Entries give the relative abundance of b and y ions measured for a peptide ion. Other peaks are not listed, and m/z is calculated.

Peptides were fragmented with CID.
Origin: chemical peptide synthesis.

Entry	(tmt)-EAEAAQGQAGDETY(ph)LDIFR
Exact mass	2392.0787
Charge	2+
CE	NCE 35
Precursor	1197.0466
m/z | Height | assignment
:-: | :-: | :-:
359.213 | 20.00 | b1+
430.250 | 14.00 | b2+
435.271 | 21.00 | y3+
550.298 | 4.00 | y4+
559.292 | 41.99 | b3+
626.268 | 2.00 | y9++
630.330 | 31.01 | b4+
654.779 | 7.00 | y10++
663.382 | 10.00 | y5+
690.298 | 22.00 | y11++
701.367 | 37.01 | b5+
754.327 | 2.00 | y12++
829.425 | 40.99 | b6+
846.867 | 12.00 | y14++
882.385 | 8.00 | y15++
886.447 | 18.99 | b7+
906.412 | 14.00 | y6+
917.904 | 100.00 | y16++
982.425 | 8.00 | y17++
1007.460 | 33.01 | y7+
1014.505 | 71.00 | b8+
1017.944 | 9.00 | y18++
1085.542 | 34.01 | b9+
1136.502 | 24.00 | y8+
1142.564 | 11.00 | b10+
1251.529 | 10.00 | y9+
1257.591 | 72.02 | b11+
1308.551 | 31.01 | y10+
1379.588 | 50.98 | y11+
1386.633 | 15.00 | b12+
1487.681 | 10.00 | b13+
1507.646 | 3.00 | y12+
1564.668 | 36.01 | y13+
1692.727 | 5.00 | y14+
1730.711 | 6.00 | b14+
1763.764 | 10.00 | y15+
1834.801 | 9.00 | y16+
1843.795 | 5.00 | b15+
1958.822 | 9.00 | b16+
1963.843 | 3.00 | y17+
//

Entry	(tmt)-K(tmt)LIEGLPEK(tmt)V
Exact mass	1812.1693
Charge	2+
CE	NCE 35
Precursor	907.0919
m/z | Height | assignment
:-: | :-: | :-:
475.344 | 27.00 | y2+
500.797 | 3.00 | y7++
556.876 | 4.00 | b6++
587.428 | 34.01 | b1+
604.387 | 2.00 | y3+
605.402 | 9.00 | b7++
669.924 | 3.00 | b8++
700.512 | 28.00 | b2+
701.440 | 100.00 | y4+
813.596 | 25.00 | b3+
814.524 | 14.00 | y5+
848.552 | 72.02 | b9++
871.545 | 46.00 | y6+
942.639 | 46.00 | b4+
999.660 | 23.00 | b5+
1000.588 | 29.00 | y7+
1112.744 | 66.99 | b6+
1113.672 | 42.99 | y8+
1209.797 | 1.00 | b7+
1226.756 | 27.00 | y9+
1338.840 | 23.00 | b8+
//

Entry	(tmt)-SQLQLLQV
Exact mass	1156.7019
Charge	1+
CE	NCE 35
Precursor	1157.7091
m/z | Height | assignment
:-: | :-: | :-:
445.261 | 8.00 | b2+
558.345 | 13.00 | b3+
686.403 | 48.00 | b4+
799.488 | 75.00 | b5+
912.572 | 100.00 | b6+
1040.630 | 83.01 | b7+
//

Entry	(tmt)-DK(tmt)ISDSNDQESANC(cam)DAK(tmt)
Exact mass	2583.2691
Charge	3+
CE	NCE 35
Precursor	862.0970
m/z | Height | assignment
:-: | :-: | :-:
345.197 | 13.00 | b1+
351.731 | 1.00 | b2++
361.689 | 1.00 | y4++
376.276 | 7.00 | y1+
408.273 | 3.00 | b3++
418.710 | 1.00 | y5++
447.313 | 39.99 | y2+
451.789 | 3.00 | b4++
497.745 | 2.00 | y7++
509.303 | 77.98 | b5++
552.819 | 3.00 | b6++
562.340 | 15.00 | y3+
609.840 | 10.00 | b7++
626.295 | 1.00 | y9++
667.354 | 100.00 | b8++
683.809 | 1.00 | y10++
702.455 | 4.00 | b2+
722.370 | 30.00 | y4+
731.383 | 32.01 | b9++
740.830 | 1.00 | y11++
784.346 | 2.00 | y12++
795.904 | 68.02 | b10++
815.539 | 4.00 | b3+
836.413 | 26.00 | y5+
839.420 | 29.00 | b11++
841.860 | 4.00 | y13++
874.939 | 13.00 | b12++
902.571 | 2.00 | b4+
907.451 | 15.00 | y6+
931.960 | 33.01 | b13++
994.482 | 24.00 | y7+
1011.976 | 5.00 | b14++
1017.598 | 14.00 | b5+
1069.489 | 48.00 | b15++
1104.630 | 7.00 | b6+
1120.547 | 20.00 | y16++
1123.525 | 10.00 | y8+
1218.673 | 5.00 | b7+
1251.584 | 18.01 | y9+
1333.700 | 8.00 | b8+
1366.611 | 1.00 | y10+
1461.759 | 2.00 | b9+
1567.686 | 12.00 | y12+
1590.801 | 3.00 | b10+
1748.870 | 1.00 | b12+
//

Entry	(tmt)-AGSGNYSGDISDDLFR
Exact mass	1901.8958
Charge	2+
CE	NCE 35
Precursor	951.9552
m/z | Height | assignment
:-: | :-: | :-:
435.271 | 26.66 | y3+
445.261 | 3.33 | b3+
519.249 | 3.33 | y9++
550.298 | 43.33 | y4+
616.325 | 3.33 | b5+
752.357 | 10.00 | y6+
773.344 | 6.67 | y14++
779.389 | 16.66 | b6+
801.855 | 3.33 | y15++
865.441 | 79.98 | y7+
866.421 | 30.00 | b7+
923.442 | 26.66 | b8+
980.468 | 3.33 | y8+
1037.490 | 13.33 | y9+
1038.469 | 100.00 | b9+
1124.522 | 10.00 | y10+
1151.553 | 10.00 | b10+
1238.585 | 6.67 | b11+
1287.585 | 10.00 | y11+
1353.612 | 53.32 | b12+
1458.650 | 10.00 | y13+
1468.639 | 46.66 | b13+
1545.682 | 6.67 | y14+
1602.703 | 10.00 | y15+
1728.791 | 6.67 | b15+
//

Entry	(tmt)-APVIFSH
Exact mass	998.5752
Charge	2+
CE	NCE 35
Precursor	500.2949
m/z | Height | assignment
:-: | :-: | :-:
156.077 | 32.01 | y1+
243.109 | 32.01 | y2+
301.207 | 12.00 | b1+
301.668 | 2.00 | y5++
390.177 | 21.00 | y3+
398.260 | 4.00 | b2+
610.413 | 62.01 | b4+
699.382 | 7.00 | y6+
757.481 | 72.02 | b5+
844.513 | 100.00 | b6+
//

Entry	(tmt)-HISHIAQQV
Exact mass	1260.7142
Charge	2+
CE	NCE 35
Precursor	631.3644
m/z | Height | assignment
:-: | :-: | :-:
246.145 | 7.00 | y2+
352.706 | 7.00 | b4++
367.229 | 4.00 | b1+
374.203 | 3.00 | y3+
409.248 | 13.00 | b5++
445.241 | 28.00 | y4+
480.313 | 10.00 | b2+
508.796 | 68.99 | b7++
558.325 | 15.00 | y5+
567.345 | 9.00 | b3+
572.825 | 100.00 | b8++
695.383 | 5.00 | y6+
704.404 | 22.00 | b4+
782.416 | 7.00 | y7+
817.488 | 43.99 | b5+
888.525 | 32.01 | b6+
895.500 | 2.00 | y8+
1016.584 | 18.99 | b7+
//

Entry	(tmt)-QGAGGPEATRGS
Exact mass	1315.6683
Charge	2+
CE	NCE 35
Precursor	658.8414
m/z | Height | assignment
:-: | :-: | :-:
358.229 | 35.72 | b1+
415.250 | 21.42 | b2+
416.201 | 7.14 | y9++
451.720 | 7.14 | y10++
486.287 | 32.15 | b3+
491.257 | 50.00 | y5+
543.309 | 21.42 | b4+
577.809 | 100.00 | b10++
600.330 | 67.87 | b5+
606.320 | 82.13 | b11++
620.300 | 42.85 | y6+
697.383 | 3.57 | b6+
717.353 | 25.00 | y7+
774.374 | 7.14 | y8+
826.426 | 100.00 | b7+
831.396 | 32.15 | y9+
897.463 | 25.00 | b8+
902.433 | 21.42 | y10+
959.454 | 32.15 | y11+
998.510 | 14.28 | b9+
//

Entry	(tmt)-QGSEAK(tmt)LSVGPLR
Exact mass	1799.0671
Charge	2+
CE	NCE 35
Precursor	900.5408
m/z | Height | assignment
:-: | :-: | :-:
288.203 | 1.00 | y2+
358.229 | 24.00 | b1+
385.256 | 14.00 | y3+
415.250 | 12.00 | b2+
442.277 | 49.00 | y4+
502.282 | 14.00 | b3+
530.314 | 9.00 | b6++
541.346 | 6.00 | y5+
549.863 | 3.00 | y8++
585.382 | 41.99 | y9++
586.856 | 18.01 | b7++
628.378 | 36.01 | y6+
630.372 | 27.00 | b8++
631.325 | 43.99 | b4+
649.903 | 2.00 | y10++
679.906 | 8.00 | b9++
693.419 | 33.01 | y11++
702.362 | 52.00 | b5+
708.417 | 42.99 | b10++
721.930 | 26.00 | y12++
741.462 | 42.99 | y7+
756.943 | 54.98 | b11++
813.485 | 100.00 | b12++
1059.620 | 32.01 | b6+
1098.720 | 58.98 | y8+
1169.757 | 75.00 | y9+
1172.704 | 23.00 | b7+
1259.736 | 20.00 | b8+
1298.799 | 14.00 | y10+
1358.804 | 14.00 | b9+
1385.831 | 12.00 | y11+
1415.826 | 27.00 | b10+
1442.853 | 56.01 | y12+
1512.879 | 5.00 | b11+
1625.963 | 56.01 | b12+
//

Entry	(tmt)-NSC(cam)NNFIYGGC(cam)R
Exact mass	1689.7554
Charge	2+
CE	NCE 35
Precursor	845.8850
m/z | Height | assignment
:-: | :-: | :-:
335.150 | 1.00 | y2+
344.213 | 27.00 | b1+
392.171 | 4.00 | y3+
431.245 | 13.00 | b2+
449.193 | 31.01 | y4+
493.729 | 1.00 | y8++
550.751 | 24.00 | y9++
591.276 | 13.00 | b3+
612.256 | 68.99 | y5+
630.766 | 2.00 | y10++
674.282 | 75.98 | y11++
705.319 | 20.00 | b4+
725.340 | 37.01 | y6+
819.362 | 54.98 | b5+
872.408 | 30.00 | y7+
966.430 | 83.98 | b6+
986.451 | 20.00 | y8+
1079.514 | 100.00 | b7+
1100.494 | 22.00 | y9+
1242.578 | 50.00 | b8+
1260.525 | 18.99 | y10+
1299.599 | 12.00 | b9+
1347.557 | 36.01 | y11+
1356.620 | 6.00 | b10+
1516.651 | 18.99 | b11+
//

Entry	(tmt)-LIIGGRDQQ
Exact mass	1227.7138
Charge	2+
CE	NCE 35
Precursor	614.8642
m/z | Height | assignment
:-: | :-: | :-:
343.254 | 56.01 | b1+
390.162 | 2.00 | y3+
420.287 | 15.00 | b6++
443.741 | 1.00 | y8++
456.338 | 62.01 | b2+
477.800 | 100.00 | b7++
541.830 | 62.99 | b8++
546.263 | 22.00 | y4+
569.422 | 48.00 | b3+
603.284 | 29.00 | y5+
626.444 | 12.00 | b4+
660.306 | 41.99 | y6+
683.465 | 10.00 | b5+
773.390 | 68.02 | y7+
839.566 | 3.00 | b6+
886.474 | 75.98 | y8+
954.593 | 5.00 | b7+
1082.652 | 7.00 | b8+
//

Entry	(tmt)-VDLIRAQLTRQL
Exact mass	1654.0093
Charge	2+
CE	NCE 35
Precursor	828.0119
m/z | Height | assignment
:-: | :-: | :-:
329.239 | 5.00 | b1+
416.262 | 2.00 | y3+
444.266 | 36.01 | b2+
493.299 | 1.00 | y8++
513.319 | 12.00 | b7++
517.309 | 4.00 | y4+
549.841 | 17.00 | y9++
557.350 | 9.00 | b3+
569.861 | 1.00 | b8++
606.383 | 100.00 | y10++
620.385 | 3.00 | b9++
630.393 | 5.00 | y5+
663.896 | 8.00 | y11++
670.434 | 10.00 | b4+
698.435 | 68.02 | b10++
758.452 | 6.00 | y6+
762.465 | 83.01 | b11++
829.489 | 3.00 | y7+
897.572 | 3.00 | b6+
985.590 | 4.00 | y8+
1025.630 | 6.00 | b7+
1098.674 | 4.00 | y9+
1138.715 | 3.00 | b8+
1211.758 | 16.00 | y10+
1239.762 | 3.00 | b9+
1326.785 | 2.00 | y11+
//